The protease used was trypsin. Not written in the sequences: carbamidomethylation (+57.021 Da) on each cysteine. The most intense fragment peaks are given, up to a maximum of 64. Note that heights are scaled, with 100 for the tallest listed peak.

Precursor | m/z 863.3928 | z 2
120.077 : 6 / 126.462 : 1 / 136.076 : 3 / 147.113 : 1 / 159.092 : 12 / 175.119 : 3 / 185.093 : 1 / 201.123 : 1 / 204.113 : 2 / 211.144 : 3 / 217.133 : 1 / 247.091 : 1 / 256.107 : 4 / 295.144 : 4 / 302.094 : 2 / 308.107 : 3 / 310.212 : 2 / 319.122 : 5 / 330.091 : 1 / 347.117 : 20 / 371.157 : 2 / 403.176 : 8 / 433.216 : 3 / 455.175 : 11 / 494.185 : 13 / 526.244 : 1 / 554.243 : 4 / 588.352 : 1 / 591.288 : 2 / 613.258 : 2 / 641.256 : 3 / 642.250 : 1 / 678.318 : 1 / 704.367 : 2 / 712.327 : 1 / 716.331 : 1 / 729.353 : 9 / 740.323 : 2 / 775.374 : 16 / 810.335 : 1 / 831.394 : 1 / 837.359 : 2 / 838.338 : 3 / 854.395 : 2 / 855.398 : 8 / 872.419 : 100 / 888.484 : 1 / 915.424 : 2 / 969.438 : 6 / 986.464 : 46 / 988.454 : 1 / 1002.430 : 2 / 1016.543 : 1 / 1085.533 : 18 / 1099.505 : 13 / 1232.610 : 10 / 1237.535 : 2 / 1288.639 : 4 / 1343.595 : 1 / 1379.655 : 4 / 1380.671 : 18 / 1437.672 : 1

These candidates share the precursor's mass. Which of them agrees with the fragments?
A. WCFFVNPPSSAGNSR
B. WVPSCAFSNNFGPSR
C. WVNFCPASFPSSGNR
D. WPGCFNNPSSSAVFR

Candidate A.

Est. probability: 0.99
Marked peaks:
- y(1), 175.119
- y(4), 433.216
- y(6), 591.288
- y(7), 678.318
- y(8), 775.374
- y(9), 872.419
- y(10), 986.464
- y(11), 1085.533
- y(12), 1232.610
- y(13), 1379.655
- b(2), 347.117
- b(3), 494.185
- b(4), 641.256
- b(5), 740.323
- y(9)-NH3, 855.398
- y(10)-NH3, 969.438
- a(2), 319.122
- a(4), 613.258
- a(5), 712.327
- prec-H2O++, 854.395
- internal PS, 185.093
- internal FF, 295.144
- internal CF, 308.107
- internal CFF, 455.175
- internal CFFV, 554.243
- immonium W, 159.092